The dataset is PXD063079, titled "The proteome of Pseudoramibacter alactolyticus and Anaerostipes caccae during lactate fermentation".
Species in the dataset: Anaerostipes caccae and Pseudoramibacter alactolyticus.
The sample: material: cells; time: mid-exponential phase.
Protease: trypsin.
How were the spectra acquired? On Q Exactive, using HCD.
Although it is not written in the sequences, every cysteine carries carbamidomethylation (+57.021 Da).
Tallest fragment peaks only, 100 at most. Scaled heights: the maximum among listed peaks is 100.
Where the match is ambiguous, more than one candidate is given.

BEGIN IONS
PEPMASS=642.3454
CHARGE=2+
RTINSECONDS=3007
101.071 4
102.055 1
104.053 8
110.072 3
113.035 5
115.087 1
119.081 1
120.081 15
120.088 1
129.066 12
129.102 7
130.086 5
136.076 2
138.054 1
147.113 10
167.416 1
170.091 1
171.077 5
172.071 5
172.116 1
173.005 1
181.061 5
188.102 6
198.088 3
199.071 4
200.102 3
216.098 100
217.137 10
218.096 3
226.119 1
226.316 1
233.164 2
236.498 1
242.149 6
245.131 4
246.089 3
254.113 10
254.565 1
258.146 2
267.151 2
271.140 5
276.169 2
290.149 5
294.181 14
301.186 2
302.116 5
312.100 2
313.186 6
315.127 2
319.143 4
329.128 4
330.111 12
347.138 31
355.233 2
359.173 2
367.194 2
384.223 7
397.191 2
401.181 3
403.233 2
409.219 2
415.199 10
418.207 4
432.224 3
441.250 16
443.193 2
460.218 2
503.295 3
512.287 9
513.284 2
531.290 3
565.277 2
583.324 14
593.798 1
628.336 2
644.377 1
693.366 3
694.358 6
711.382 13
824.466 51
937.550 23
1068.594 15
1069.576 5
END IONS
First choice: TNMILQAAFFK
Est. probability: 0.99
Mods: none
Theoretical neutral mass: 1282.6744 Da
Bonds covered: 9 of 10
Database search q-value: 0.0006
Protein match: Pyruvate:ferredoxin oxidoreductase (nifJ, E6MEU9)
Neutral mass: 1282.676 Da
Residues whose order the peaks leave open: T1-N2
Peak annotations:
* 101.071 = imm Q
* 104.053 = imm M
* 120.081 = imm F
* 129.102 = y1-H2O
* 130.086 = y1-NH3
* 147.113 = y1
* 188.102 = a2
* 198.088 = b2-H2O
* 199.071 = b2-NH3
* 200.102 = internal QA
* 216.098 = b2
* 217.137 = internal MI-CO
* 218.096 = internal NM-CO
* 242.149 = internal LQ
* 245.131 = internal MI
* 246.089 = internal NM
* 271.140 = internal QAA
* 276.169 = y2-H2O
* 290.149 = internal AAF
* 294.181 = y2
* 313.186 = internal LQA
* 319.143 = a3
* 329.128 = b3-H2O
* 330.111 = b3-NH3
* 347.138 = b3
* 355.233 = internal ILQ
* 359.173 = internal NMI
* 384.223 = internal LQAA
* 418.207 = internal QAAF
* 432.224 = a4
* 441.250 = y3
* 443.193 = b4-NH3
* 460.218 = b4
* 512.287 = y4
* 583.324 = y5
* 694.358 = y6-NH3
* 711.382 = y6
* 824.466 = y7
* 937.550 = y8
* 1068.594 = y9